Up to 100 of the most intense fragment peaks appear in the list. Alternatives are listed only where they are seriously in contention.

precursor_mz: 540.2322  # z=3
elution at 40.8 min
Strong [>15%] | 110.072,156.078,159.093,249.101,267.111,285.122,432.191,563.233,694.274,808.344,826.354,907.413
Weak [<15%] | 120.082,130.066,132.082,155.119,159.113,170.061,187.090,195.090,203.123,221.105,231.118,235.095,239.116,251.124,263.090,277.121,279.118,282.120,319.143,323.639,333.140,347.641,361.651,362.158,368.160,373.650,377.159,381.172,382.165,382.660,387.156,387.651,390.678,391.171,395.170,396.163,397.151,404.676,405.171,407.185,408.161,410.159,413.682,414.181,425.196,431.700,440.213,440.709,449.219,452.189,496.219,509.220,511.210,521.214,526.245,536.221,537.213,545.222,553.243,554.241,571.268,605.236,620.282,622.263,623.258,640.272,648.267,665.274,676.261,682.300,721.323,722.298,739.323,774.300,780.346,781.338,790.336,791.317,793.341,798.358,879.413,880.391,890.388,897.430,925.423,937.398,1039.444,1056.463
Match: WTHEQGSVMMFEH
Posterior probability: 99%
Modifications: none
Formula: C71H99N19O21S2
Calculated mass: 1617.6704 Da
From protein: Deoxynucleoside triphosphate triphosphohydrolase SAMHD1 (SAMHD1, Q9Y3Z3)
Protein positions: 231-243
Measured neutral mass: 1617.675 Da
Order not fixed by the main ion series: W1-H3
Marked peaks: 110.072 is immonium H; 120.082 is immonium F; 156.078 is y1; 159.093 is immonium W; 203.123 is int(VM-CO); 221.105 is int(TH-H2O); 231.118 is int(VM); 235.095 is int(MM-CO); 239.116 is int(TH); 251.124 is int(MF-CO); 263.090 is int(MM); 267.111 is y2-H2O; 277.121 is int(FE); 279.118 is int(MF); 282.120 is y4 2+; 285.122 is y2; 333.140 is b5-NH3 2+; 347.641 is y5 2+; 361.651 is b6-NH3 2+; 362.158 is int(VMM); 368.160 is int(THE); 377.159 is int(HEQ-H2O); 395.170 is int(HEQ); 404.676 is b7-H2O 2+; 405.171 is b7-NH3 2+; 407.185 is b3-H2O; 408.161 is int(MFE); 410.159 is int(MMF); 413.682 is b7 2+; 414.181 is y3-H2O; 425.196 is b3; 432.191 is y3; 452.189 is int(HEQG); 496.219 is int(THEQ); 526.245 is a4; 545.222 is y4-H2O; 554.241 is b4; 563.233 is y4; 665.274 is b5-NH3; 676.261 is y5-H2O; 682.300 is b5; 694.274 is y5; 722.298 is b6-NH3; 739.323 is b6; 793.341 is y6; 798.358 is a7; 808.344 is b7-H2O; 826.354 is b7; 897.430 is a8; 907.413 is b8-H2O; 925.423 is b8; 937.398 is y8; 1039.444 is b9-NH3; 1056.463 is b9

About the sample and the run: The sample was obtained from Homo sapiens. MS2 fragmentation method: HCD.